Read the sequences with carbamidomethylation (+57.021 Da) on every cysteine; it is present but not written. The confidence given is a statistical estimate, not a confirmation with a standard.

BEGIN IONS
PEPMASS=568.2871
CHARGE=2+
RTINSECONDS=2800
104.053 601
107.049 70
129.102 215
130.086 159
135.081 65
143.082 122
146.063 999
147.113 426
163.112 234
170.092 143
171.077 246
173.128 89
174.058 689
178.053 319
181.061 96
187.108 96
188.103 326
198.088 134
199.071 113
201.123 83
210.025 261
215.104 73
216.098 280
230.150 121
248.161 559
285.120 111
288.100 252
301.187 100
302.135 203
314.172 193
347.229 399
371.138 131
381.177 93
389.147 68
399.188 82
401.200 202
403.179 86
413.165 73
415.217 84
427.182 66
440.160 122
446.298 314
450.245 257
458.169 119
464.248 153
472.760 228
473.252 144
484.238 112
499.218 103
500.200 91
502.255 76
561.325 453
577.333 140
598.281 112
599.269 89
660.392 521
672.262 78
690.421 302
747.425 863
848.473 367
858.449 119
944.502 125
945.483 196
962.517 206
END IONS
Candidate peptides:
1. [Acetyl]-MNTSVDVVTK 99%
Modified residues: acetylation on the N-terminus
Chemical formula: C47H82N12O18S
Calculated monoisotopic mass: 1134.5591 Da
Mass error: +0.5 ppm
Bond coverage: 9 of 9
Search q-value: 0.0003
Measured neutral mass: 1134.560 Da
Fragment annotation:
104.053 → M immonium
129.102 → y1-18
130.086 → y1-17
146.063 → a1
147.113 → y1
173.128 → internal VT-28
174.058 → b1
187.108 → internal SV
188.103 → internal NT-28
198.088 → internal NT-18
201.123 → internal VT
215.104 → internal VD
216.098 → internal NT
230.150 → y2-18
248.161 → y2
288.100 → b2
302.135 → internal SVD
314.172 → internal VDV
347.229 → y3
371.138 → b3-18
389.147 → b3
401.200 → internal SVDV
415.217 → internal DVVT
446.298 → y4
458.169 → b4-18
472.760 → y9-18^2
473.252 → y9-17^2
561.325 → y5
660.392 → y6
672.262 → b6-18
747.425 → y7
848.473 → y8
944.502 → y9-18
945.483 → y9-17
962.517 → y9

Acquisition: The digestion used trypsin. Recorded with HCD fragmentation (instrument: Q Exactive).